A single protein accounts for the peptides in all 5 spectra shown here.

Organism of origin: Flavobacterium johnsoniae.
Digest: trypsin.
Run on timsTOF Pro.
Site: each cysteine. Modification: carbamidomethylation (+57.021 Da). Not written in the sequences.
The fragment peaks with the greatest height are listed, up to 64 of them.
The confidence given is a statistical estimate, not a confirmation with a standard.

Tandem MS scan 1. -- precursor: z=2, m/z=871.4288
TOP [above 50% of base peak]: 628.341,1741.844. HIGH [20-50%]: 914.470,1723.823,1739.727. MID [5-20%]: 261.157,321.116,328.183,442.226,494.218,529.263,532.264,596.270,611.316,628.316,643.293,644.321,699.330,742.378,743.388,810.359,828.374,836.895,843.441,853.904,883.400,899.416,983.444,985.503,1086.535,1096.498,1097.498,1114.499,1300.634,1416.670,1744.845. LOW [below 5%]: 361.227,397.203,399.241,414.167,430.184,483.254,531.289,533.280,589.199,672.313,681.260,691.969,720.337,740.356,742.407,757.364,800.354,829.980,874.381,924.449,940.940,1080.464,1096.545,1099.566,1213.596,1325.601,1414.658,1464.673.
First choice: LDVNSNNAATNPNGVNK [0.99]
Peak identities: 1741.844 [prec], 628.341 [y6], 914.470 [y9], 843.441 [y8], 810.359 [b8-H2O], 611.316 [y6-NH3], 1300.634 [y13], 899.416 [b9], 442.226 [b4], 699.330 [y14-NH3^2], 1097.498 [b11-NH3], 1114.499 [b11], 529.263 [b5], 261.157 [y2], 983.444 [b10-NH3], 1096.498 [b11-H2O], 828.374 [b8], 643.293 [b6], 985.503 [y10], 328.183 [b3], 742.378 [y7], 1414.658 [y14], 1213.596 [y12], 1325.601 [b13], 1099.566 [y11], 531.289 [y5], 1464.673 [b15-NH3], 757.364 [y15^2]

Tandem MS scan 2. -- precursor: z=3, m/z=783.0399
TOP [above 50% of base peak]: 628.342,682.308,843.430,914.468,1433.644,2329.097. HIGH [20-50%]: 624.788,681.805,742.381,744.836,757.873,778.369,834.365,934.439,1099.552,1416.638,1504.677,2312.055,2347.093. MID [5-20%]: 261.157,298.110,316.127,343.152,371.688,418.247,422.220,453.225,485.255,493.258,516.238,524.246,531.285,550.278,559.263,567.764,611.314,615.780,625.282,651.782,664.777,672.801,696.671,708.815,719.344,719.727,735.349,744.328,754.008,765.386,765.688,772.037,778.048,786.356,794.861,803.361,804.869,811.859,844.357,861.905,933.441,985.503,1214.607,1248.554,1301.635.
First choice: NYRDGLDVNSNNAATNPNGVNK [0.99]
Peak identities: 843.430 [y8], 628.342 [y6], 1433.644 [b13], 914.468 [y9], 682.308 [b12^2 iso1], 1416.638 [b13-NH3], 2347.093 [prec], 681.805 [b12^2], 834.365 [b7], 1504.677 [b14], 742.381 [y7], 624.788 [b11^2], 1099.552 [y11], 567.764 [b10^2], 985.503 [y10], 933.441 [b8], 744.328 [b14-NH3^2], 803.361 [b15^2], 794.861 [b15-NH3^2], 422.220 [y8^2], 550.278 [y11^2], 524.246 [b9^2], 719.344 [b6], 316.127 [internal NSN], 1248.554 [b11], 261.157 [y2], 672.801 [b12-H2O^2], 611.314 [y6-NH3], 493.258 [y10^2], 615.780 [b11-H2O^2], 708.815 [b13-NH3^2], 531.285 [y5]

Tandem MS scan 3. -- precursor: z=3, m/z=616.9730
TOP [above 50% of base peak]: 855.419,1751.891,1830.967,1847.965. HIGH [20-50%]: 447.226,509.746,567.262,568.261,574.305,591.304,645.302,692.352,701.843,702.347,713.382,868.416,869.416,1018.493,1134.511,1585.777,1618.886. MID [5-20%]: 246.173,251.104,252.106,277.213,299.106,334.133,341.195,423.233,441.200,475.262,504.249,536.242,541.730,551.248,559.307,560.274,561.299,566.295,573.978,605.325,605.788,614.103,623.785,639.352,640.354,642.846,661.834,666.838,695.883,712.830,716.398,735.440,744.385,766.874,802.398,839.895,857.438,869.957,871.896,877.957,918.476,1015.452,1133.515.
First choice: IGFELGVN[Deamidated]YYTSNDKK [0.99]
Peak identities: 855.419 [y7], 645.302 [y11^2], 447.226 [b4], 692.352 [y6], 509.746 [y8^2], 868.416 [y15^2], 702.347 [y12^2 iso1], 701.843 [y12^2], 591.304 [y5], 567.262 [y9^2], 1018.493 [y8], 716.398 [b7], 1133.515 [y9], 560.274 [y14^3], 839.895 [y14^2]

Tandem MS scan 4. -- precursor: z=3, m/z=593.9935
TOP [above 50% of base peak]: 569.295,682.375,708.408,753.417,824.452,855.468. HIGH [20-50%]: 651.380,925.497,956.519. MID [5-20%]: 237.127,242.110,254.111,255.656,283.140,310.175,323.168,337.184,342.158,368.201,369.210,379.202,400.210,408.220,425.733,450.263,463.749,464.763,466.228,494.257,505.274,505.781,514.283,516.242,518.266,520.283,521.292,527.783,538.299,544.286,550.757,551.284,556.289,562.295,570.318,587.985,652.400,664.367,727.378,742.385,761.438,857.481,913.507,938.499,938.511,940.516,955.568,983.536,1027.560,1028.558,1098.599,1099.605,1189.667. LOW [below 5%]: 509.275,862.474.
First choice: KPNPTIGFTAALGTTYK [0.99]
Peak identities: 682.375 [y6], 569.295 [y5], 824.452 [y8], 708.408 [b7], 753.417 [y7], 855.468 [b8], 925.497 [y9], 651.380 [b6], 956.519 [b9], 538.299 [b5], 514.283 [b10^2], 938.511 [b9-H2O], 551.284 [y5-H2O], 664.367 [y6-H2O], 494.257 [y4-H2O], 505.274 [b10-H2O^2], 1027.560 [b10], 520.283 [b5-H2O], 368.201 [y7-H2O^2], 1098.599 [b11], 527.783 [y10-H2O^2], 310.175 [y2], 587.985 [prec-H2O^3], 556.289 [y11-H2O^2], 323.168 [b3-NH3], 727.378 [b15-NH3^2]

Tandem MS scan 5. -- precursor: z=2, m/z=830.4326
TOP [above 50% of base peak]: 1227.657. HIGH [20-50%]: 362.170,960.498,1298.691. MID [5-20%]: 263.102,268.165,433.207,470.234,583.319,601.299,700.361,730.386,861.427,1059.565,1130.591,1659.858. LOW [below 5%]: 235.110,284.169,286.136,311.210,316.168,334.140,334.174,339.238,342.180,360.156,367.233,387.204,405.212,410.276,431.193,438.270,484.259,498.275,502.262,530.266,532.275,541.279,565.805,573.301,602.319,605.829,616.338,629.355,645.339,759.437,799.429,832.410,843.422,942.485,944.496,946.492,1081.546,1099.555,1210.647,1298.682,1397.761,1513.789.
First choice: FDVAPAVVMFLGEHK [0.99]
Peak identities: 1227.657 [y11], 362.170 [b3], 960.498 [y8], 1298.691 [y12], 861.427 [y7], 263.102 [b2], 730.386 [y6], 1659.858 [prec], 1059.565 [y9], 433.207 [b4], 583.319 [y5], 700.361 [b7], 470.234 [y4], 1130.591 [y10], 601.299 [b6], 268.165 [internal VAP], 1397.761 [y13], 284.169 [y2], 530.266 [b5], 645.339 [internal PAVVMF], 367.233 [internal PAVV], 502.262 [a5], 334.174 [a3], 565.805 [y10^2], 235.110 [a2], 498.275 [internal PAVVM], 799.429 [b8], 942.485 [y8-H2O], 843.422 [y7-H2O], 405.212 [a4], 573.301 [a6]

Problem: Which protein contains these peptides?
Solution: Outer membrane protein beta-barrel domain-containing protein (Fjoh_1311, A5FKD0).

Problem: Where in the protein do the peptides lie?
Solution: IGFELGVNYYTSNDKK (93-108), FDVAPAVVMFLGEHK (135-149), KPNPTIGFTAALGTTYK (198-214), NYRDGLDVNSNNAATNPNGVNK (261-282), LDVNSNNAATNPNGVNK (266-282).

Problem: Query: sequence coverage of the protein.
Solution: covered=70; length=308 residues; coverage=23%